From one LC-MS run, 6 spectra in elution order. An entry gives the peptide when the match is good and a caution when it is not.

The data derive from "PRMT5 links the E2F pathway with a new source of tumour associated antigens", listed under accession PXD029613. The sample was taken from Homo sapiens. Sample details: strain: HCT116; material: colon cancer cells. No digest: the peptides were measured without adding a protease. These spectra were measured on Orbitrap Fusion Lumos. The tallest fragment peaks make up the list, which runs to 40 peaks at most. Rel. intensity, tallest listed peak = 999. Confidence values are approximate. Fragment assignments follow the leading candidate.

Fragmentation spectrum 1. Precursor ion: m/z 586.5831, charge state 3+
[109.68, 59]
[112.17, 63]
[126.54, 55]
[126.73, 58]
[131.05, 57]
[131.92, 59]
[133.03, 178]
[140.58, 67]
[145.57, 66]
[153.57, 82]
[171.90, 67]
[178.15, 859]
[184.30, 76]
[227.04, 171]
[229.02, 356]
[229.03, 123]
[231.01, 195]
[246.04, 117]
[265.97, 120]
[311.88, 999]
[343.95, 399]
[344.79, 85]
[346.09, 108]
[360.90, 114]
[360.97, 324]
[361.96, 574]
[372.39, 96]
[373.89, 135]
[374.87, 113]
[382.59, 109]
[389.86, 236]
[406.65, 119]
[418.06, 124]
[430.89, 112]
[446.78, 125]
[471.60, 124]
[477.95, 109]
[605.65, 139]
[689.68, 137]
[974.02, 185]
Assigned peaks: none made
Proposed peptides: no peptide assigned
Measured neutral mass: 1756.727 Da

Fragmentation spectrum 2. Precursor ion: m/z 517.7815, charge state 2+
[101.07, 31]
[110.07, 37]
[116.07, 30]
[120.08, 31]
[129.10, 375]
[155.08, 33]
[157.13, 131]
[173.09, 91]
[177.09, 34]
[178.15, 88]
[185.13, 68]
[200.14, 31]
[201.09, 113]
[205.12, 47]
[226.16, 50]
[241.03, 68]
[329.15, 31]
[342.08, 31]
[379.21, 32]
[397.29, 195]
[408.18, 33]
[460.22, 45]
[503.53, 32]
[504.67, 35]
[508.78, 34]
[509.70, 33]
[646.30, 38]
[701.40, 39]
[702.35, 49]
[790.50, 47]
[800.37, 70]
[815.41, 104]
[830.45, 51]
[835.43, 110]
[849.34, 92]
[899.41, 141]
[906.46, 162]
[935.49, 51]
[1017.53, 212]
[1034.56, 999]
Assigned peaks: b2+ 200.14, y2+ 205.12, b4+ 460.22, precursor-H2O++ 508.78, b6+ 701.40, b7+ 830.45, y7+ 835.43, y8+ 906.46, precursor+ 1034.56
Proposed peptides:
1. KAMEKLESV 0.90
Chemical formula: C44H79N11O15S | Monoisotopic mass: 1033.5478 Da | Measured neutral mass: 1033.548 Da | Residues whose order the peaks leave open: M3-E4, K5-L6, S8-V9

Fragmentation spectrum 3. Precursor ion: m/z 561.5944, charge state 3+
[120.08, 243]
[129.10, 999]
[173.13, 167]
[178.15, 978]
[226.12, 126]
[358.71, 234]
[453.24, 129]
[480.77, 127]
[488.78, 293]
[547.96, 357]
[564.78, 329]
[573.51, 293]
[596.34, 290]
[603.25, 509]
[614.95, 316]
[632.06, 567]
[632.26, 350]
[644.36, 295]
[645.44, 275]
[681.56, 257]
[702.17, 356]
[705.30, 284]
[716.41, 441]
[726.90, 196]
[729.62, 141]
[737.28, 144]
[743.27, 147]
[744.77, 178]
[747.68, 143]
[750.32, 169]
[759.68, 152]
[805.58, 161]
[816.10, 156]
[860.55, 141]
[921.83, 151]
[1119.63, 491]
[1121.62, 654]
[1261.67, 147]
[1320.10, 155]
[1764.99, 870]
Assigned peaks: none made
Proposed peptides: no reliable match
Measured neutral mass: 1681.761 Da

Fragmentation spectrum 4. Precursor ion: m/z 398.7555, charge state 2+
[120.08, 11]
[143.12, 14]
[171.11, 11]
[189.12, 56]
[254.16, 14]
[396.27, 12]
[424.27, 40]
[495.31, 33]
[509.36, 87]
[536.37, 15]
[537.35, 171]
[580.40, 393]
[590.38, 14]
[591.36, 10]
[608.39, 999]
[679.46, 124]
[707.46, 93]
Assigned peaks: y2-H2O+ 171.11, y2+ 189.12, b2+ 254.16, a4+ 396.27, b4+ 424.27, a5+ 509.36, b5+ 537.35, a6+ 580.40, b6-H2O+ 590.38, b6-NH3+ 591.36, b6+ 608.39, a7+ 679.46, b7+ 707.46
Proposed peptides:
1. PRGLLAVA 0.90
Chemical formula: C36H65N11O9 | Monoisotopic mass: 795.4967 Da | Measured neutral mass: 795.496 Da | Residues whose order the peaks leave open: P1-R2, G3-L4

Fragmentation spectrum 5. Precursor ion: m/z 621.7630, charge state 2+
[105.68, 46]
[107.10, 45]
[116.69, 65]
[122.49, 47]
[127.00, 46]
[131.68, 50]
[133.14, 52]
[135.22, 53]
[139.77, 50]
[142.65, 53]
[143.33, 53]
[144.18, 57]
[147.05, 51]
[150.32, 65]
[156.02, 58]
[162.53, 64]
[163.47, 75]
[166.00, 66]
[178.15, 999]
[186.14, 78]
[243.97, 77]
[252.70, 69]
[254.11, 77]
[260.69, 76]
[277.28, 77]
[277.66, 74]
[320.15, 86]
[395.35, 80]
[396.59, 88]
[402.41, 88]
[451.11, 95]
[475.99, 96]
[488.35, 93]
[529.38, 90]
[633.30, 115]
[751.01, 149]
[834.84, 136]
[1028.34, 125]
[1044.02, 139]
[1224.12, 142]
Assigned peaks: none made
Proposed peptides: none found
Measured neutral mass: 1241.511 Da

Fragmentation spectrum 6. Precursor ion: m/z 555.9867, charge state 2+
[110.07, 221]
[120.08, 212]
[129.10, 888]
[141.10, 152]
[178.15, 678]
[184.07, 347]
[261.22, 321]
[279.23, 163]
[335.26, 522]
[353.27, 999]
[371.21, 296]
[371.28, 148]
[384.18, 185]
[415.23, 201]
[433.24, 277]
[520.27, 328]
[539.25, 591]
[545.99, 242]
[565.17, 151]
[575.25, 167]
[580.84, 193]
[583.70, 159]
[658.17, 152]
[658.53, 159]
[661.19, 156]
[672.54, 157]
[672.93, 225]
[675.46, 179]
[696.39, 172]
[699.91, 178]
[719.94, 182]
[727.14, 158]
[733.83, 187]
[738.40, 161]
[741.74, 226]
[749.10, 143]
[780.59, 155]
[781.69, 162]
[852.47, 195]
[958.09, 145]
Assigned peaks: none made
Proposed peptides: unknown
Measured neutral mass: 1109.959 Da